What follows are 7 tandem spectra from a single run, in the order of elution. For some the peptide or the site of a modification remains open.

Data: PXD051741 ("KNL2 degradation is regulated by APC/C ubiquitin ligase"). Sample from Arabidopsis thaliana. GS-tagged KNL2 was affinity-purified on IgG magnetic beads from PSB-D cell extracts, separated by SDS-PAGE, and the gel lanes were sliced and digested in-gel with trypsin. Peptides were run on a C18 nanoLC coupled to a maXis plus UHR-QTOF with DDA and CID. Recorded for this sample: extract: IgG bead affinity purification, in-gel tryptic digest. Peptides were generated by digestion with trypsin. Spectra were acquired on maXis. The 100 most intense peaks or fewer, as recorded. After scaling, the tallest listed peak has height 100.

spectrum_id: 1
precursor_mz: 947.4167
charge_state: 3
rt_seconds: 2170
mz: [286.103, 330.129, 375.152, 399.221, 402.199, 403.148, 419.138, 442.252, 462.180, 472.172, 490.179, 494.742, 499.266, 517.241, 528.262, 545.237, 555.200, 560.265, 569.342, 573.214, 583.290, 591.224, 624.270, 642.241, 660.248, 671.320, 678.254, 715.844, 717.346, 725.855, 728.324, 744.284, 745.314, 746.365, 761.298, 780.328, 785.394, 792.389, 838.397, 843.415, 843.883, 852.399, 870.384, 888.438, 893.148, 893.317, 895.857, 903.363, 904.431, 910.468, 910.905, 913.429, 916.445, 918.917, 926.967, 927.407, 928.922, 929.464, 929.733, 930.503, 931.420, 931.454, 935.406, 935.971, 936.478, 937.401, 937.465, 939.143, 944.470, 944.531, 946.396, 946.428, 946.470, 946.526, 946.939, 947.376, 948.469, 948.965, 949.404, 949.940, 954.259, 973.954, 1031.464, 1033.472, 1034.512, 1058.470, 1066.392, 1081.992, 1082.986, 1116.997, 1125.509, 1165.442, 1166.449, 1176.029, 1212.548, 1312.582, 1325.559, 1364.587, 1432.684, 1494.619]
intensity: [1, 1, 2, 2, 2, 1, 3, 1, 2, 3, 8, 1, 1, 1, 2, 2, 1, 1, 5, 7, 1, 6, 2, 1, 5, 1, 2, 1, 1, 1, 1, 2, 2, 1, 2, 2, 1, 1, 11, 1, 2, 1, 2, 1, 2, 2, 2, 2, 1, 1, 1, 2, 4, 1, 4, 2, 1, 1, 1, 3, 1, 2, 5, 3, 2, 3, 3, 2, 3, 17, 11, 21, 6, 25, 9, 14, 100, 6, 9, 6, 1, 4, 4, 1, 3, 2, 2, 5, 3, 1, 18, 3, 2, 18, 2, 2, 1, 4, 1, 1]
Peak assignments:
* 838.397 = y15++
* 916.445 = y17++ +GV
* 973.954 = y18++ +N(deam)
* 1031.464 = y19++ +D
* 1081.992 = y20++ +T
* 1125.509 = y21++ +S
* 1176.029 = y22++ +T
* 1312.582 = y25++ +SDA
* 419.138 = b4+
* 490.179 = b5+ +A
* 591.224 = b6+ +T
* 678.254 = b7+ +S
* 1066.392 = b11+
* 1165.442 = b12+ +V
* 1432.684 = y13-NH3+
* 1116.997 = y21-NH3++
* 286.103 = b3-H2O+
* 472.172 = b5-H2O+
* 573.214 = b6-H2O+
* 660.248 = b7-H2O+
* 761.298 = b8-H2O+
* 462.180 = a5+
* 375.152 = internal TSDA
* 1166.449 = b12+ isotope
Best match: DTSDATSTDN(deam)GVPESAEKPVQMETDSK
How sure: very likely
Formula: C113H182N30O53S
Share of listed intensity explained: 25%
Backbone bonds with an ion: 10 of 26
Order not fixed by the main ion series: D1-T2, S3-D4, P13-K27

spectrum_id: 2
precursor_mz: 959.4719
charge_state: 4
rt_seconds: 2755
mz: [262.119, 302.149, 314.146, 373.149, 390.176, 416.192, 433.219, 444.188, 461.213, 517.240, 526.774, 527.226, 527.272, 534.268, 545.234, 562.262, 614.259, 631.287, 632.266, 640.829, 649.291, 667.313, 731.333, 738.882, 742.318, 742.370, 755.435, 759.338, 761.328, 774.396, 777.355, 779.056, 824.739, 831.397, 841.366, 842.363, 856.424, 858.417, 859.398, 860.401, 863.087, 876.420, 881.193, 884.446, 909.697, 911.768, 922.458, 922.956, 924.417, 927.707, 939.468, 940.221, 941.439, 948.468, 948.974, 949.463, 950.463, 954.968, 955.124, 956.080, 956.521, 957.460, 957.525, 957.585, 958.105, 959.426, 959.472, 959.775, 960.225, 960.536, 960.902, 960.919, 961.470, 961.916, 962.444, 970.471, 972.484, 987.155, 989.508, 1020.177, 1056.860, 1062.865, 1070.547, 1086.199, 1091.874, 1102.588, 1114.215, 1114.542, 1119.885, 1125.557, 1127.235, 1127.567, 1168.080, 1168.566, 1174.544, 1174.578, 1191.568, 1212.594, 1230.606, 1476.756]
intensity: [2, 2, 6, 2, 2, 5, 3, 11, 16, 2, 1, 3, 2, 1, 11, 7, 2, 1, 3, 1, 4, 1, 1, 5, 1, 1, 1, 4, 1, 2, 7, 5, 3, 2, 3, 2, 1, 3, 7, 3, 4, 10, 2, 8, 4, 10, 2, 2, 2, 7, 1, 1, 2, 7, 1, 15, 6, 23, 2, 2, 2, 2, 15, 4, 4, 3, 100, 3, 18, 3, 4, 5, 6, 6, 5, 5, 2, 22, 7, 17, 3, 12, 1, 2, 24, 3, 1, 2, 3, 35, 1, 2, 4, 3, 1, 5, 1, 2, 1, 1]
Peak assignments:
* 755.435 = y7+
* 526.774 = y9++ +C(cam)H
* 640.829 = y11++ +LD
* 1476.756 = y13+ +PV
* 738.882 = y13++
* 774.396 = y14++ +A
* 884.446 = y16++ +GY
* 970.471 = y18++ +GN(deam)
* 1168.080 = y22++
* 779.056 = y22+++
* 824.739 = y23+++ +H
* 911.768 = y25+++ +M(ox)N
* 949.463 = y26+++ +I
* 987.155 = y27+++ +I
* 1020.177 = y28+++ +V
* 1062.865 = y29+++ +Q
* 1091.874 = y30+++ +S
* 1125.557 = y31+++ +T
* 1174.578 = y32+++ +F
* 1212.594 = y33+++ +N
* 909.697 = y33++++
* 314.146 = b4+
* 461.213 = b5+ +F
* 562.262 = b6+ +T
* 649.291 = b7+ +S
* 777.355 = b8+ +Q
* 876.420 = b9+ +V
* 989.508 = b10+ +I
* 1102.588 = b11+ +I
* 948.468 = b18++
* 961.470 = y18-H2O++
* 444.188 = b5-NH3+
* 545.234 = b6-NH3+
* 631.287 = b7-H2O+
* 632.266 = b7-NH3+
* 759.338 = b8-H2O+
* 858.417 = b9-H2O+
* 859.398 = b9-NH3+
* 972.484 = b10-NH3+
* 939.468 = b18-H2O++
* 433.219 = a5+
* 534.268 = a6+
* 954.968 = prec-H2O++++
* 959.472 = prec++++
* 262.119 = internal NF
* 527.272 = y9++ isotope
* 860.401 = b9-NH3+ isotope
* 948.974 = b18++ isotope
Best match: GAANFTSQVIIM(ox)NHPGQIGN(deam)GYAPVLDC(cam)HTSHIAVK
How sure: very likely
Formula: C167H260N48O52S2
Share of listed intensity explained: 73%
Backbone bonds with an ion: 18 of 35
Order not fixed by the main ion series: G1-A3, M12-N13, P15-I18, G19-N20, G21-Y22, P24-V25, L26-D27, C28-H29, T30-K36

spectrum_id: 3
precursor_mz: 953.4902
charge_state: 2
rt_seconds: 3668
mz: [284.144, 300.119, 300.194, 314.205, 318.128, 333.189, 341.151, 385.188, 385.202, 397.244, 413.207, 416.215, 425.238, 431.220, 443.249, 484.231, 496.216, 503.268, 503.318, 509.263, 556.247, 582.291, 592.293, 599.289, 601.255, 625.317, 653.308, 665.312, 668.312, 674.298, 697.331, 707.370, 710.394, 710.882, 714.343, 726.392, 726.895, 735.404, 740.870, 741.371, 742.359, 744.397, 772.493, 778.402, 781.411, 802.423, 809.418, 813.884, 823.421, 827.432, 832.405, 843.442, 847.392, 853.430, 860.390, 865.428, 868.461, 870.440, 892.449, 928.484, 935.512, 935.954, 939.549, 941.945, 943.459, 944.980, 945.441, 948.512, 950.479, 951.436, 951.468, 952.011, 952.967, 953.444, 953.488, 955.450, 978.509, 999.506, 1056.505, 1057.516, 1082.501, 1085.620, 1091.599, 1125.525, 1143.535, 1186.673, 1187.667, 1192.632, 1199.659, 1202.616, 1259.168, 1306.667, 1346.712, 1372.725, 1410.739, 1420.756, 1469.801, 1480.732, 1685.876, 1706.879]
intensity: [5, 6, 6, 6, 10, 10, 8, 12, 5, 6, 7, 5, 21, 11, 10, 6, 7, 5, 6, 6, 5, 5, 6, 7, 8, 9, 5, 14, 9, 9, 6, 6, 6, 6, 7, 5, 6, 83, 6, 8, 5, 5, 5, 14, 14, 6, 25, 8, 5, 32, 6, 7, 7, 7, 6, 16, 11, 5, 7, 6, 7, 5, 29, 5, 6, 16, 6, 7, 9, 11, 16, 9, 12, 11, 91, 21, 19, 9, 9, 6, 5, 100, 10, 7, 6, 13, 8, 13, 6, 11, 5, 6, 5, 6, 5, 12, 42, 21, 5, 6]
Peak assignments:
* 665.312 = y6+
* 778.402 = y7+ +I
* 865.428 = y8+ +S
* 978.509 = y9+ +L
* 1091.599 = y10+ +I
* 1192.632 = y11+ +T
* 1420.756 = y13+ +IN(deam)
* 710.882 = y13++
* 853.430 = y16++ +NGN
* 714.343 = b7+
* 928.484 = b9+ +TI
* 582.291 = b6-NH3+
* 944.980 = prec-NH3++
* 953.488 = prec++
Best match: SINGNIN(deam)TILSITSDQSK
How sure: likely
Lower-ranked matches: SIN(deam)GNINTILSITSDQSK, long shot; SINGN(deam)INTILSITSDQSK, long shot
Same sequence; the site is what is uncertain.

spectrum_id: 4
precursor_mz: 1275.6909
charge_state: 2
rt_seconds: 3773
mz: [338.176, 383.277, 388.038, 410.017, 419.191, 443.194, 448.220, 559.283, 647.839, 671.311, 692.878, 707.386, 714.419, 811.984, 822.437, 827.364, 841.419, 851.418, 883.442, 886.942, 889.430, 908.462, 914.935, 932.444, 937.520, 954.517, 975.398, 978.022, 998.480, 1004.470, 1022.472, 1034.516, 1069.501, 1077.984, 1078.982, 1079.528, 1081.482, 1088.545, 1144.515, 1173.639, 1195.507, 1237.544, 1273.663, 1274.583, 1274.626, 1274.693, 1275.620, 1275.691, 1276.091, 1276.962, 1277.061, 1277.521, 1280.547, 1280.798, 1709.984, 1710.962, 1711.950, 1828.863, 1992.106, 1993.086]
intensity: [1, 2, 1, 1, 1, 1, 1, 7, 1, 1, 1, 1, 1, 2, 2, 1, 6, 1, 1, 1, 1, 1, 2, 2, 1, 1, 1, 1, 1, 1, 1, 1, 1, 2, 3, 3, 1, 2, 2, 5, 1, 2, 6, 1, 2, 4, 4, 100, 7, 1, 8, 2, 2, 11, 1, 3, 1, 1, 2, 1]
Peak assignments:
* 559.283 = y5+
* 841.419 = y8+ +PGQ
* 954.517 = y9+ +L
* 383.277 = b3+ +ILR
* 1709.984 = b16+
* 1992.106 = b19+ +PGQ
* 1173.639 = b23++
* 1275.691 = prec++
Best match: ILRPGLAITEM(ox)AVSQLPGQPSAVW
How sure: toss-up

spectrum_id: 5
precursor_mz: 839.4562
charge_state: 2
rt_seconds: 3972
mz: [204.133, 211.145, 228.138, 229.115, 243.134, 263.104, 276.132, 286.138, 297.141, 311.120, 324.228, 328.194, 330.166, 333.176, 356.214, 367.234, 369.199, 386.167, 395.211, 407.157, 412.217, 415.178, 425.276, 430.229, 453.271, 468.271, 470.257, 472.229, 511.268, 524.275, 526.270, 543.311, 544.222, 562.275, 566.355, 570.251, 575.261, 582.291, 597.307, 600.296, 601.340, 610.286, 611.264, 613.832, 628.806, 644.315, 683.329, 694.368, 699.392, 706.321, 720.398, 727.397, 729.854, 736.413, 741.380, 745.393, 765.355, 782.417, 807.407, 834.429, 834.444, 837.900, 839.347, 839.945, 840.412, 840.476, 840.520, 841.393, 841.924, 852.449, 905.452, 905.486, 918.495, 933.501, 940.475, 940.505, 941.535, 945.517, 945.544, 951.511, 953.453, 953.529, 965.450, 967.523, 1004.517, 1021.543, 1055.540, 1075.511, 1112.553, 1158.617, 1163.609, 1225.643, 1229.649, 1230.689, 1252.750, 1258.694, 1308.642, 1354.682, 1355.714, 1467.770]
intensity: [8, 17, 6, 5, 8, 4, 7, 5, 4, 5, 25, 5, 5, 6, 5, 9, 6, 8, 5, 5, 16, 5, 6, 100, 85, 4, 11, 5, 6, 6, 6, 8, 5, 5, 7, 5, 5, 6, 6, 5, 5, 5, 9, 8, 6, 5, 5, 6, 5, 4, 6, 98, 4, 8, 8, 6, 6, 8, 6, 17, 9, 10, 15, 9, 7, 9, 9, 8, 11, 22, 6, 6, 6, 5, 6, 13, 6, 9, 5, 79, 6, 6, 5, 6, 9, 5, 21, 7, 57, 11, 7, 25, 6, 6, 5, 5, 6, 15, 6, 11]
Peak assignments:
* 204.133 = y2+ +GK
* 333.176 = y3+ +E
* 430.229 = y4+ +P
* 543.311 = y5+ +L
* 727.397 = y7+ +PS
* 940.505 = y9+ +NV
* 1055.540 = y10+ +D
* 1112.553 = y11+ +G
* 1225.643 = y12+ +L
* 1354.682 = y13+ +E
* 1467.770 = y14+ +I
* 211.145 = b2+ +(+26)-LA
* 324.228 = b3+ +I
* 453.271 = b4+ +E
* 566.355 = b5+ +L
* 852.449 = b8+ +GDN
* 951.511 = b9+ +V
* 412.217 = y4-H2O+
* 720.398 = b7-H2O+
* 834.429 = b8-H2O+
* 933.501 = b9-H2O+
* 1230.689 = b12-H2O+
* 425.276 = a4+
* 243.134 = internal IE
* 286.138 = internal LGD
* 386.167 = internal GDNV
* 415.178 = internal ELGD
Best match: (+26)-LAIELGDNVPSLPEGK
How sure: very likely
Share of listed intensity explained: 59%
Backbone bonds with an ion: 12 of 15
Order not fixed by the main ion series: L1-A2, P10-S11, G15-K16

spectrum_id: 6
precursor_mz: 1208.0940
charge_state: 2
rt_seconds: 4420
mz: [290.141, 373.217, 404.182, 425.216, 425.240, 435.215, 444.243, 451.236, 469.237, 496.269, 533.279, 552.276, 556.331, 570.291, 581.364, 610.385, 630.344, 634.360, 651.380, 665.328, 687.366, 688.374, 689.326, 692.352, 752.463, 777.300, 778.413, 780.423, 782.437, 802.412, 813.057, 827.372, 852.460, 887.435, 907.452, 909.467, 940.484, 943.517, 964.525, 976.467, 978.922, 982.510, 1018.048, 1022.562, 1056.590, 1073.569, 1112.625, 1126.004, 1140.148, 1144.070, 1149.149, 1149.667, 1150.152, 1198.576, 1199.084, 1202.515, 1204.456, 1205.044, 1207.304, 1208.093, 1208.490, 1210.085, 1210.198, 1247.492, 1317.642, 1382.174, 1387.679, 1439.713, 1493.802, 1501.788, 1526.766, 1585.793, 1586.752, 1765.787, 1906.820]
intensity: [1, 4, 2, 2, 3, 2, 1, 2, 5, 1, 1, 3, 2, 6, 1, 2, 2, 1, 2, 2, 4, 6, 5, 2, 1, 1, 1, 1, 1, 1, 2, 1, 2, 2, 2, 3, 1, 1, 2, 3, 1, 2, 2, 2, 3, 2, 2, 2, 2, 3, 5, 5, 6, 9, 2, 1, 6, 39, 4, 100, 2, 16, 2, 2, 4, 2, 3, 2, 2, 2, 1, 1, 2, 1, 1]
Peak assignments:
* 290.141 = y2+ +DR
* 689.326 = y6+
* 802.412 = y7+ +I
* 976.467 = y9+ +SS
* 1144.070 = y21++
* 425.216 = b5+
* 651.380 = b7+ +LI
* 780.423 = b8+ +E
* 982.510 = b10+ +AM
* 1439.713 = b14+
* 1526.766 = b15+ +S
* 634.360 = b7-NH3+
* 1208.093 = prec++
Best match: GAPAQLIEAMNTLESSIN(deam)GNLDR
How sure: toss-up
Lower-ranked matches: GAPAQLIEAMNTLESSINGN(deam)LDR, long shot
Same sequence; the site is what is uncertain.

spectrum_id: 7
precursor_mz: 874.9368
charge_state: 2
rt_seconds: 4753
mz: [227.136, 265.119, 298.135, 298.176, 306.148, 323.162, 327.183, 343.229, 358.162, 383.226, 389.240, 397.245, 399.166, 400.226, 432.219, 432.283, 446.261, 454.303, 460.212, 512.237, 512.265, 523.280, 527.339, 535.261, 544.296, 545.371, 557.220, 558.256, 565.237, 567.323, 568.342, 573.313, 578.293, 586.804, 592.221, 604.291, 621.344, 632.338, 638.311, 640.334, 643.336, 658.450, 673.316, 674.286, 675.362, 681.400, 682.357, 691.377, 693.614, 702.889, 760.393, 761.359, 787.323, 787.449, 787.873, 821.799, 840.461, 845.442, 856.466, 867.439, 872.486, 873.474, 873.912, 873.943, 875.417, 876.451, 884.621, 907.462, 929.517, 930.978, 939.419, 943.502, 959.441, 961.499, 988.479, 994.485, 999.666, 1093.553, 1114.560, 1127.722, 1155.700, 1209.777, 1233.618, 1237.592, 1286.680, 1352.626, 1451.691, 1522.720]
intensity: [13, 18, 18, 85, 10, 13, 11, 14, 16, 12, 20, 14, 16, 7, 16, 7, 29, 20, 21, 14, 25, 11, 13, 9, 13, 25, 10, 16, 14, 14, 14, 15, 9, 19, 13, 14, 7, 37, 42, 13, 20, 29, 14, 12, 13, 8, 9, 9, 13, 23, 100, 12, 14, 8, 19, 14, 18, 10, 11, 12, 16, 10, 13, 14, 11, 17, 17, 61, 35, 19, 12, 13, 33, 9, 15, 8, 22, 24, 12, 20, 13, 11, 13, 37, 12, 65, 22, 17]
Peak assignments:
* 389.240 = y3+ +LEK
* 446.261 = y4+ +G
* 632.338 = y5+ +W
* 760.393 = y7+ +GA
* 907.462 = y8+ +F
* 1093.553 = y9+ +W
* 1237.592 = y11+ +GS
* 1352.626 = y12+ +D
* 1451.691 = y13+ +V
* 1522.720 = y14+ +A
* 227.136 = b2+ +(ac)-LA
* 298.176 = b3+ +A
* 397.245 = b4+ +V
* 512.265 = b5+ +D
* 638.311 = b7-H2O+
Best match: (ac)-LAAVDGSWFGAWGLEK
How sure: very likely
Formula: C83H117N19O23
Share of listed intensity explained: 36%
Backbone bonds with an ion: 10 of 15
Order not fixed by the main ion series: L1-A2, G6-S7, G10-A11, L14-K16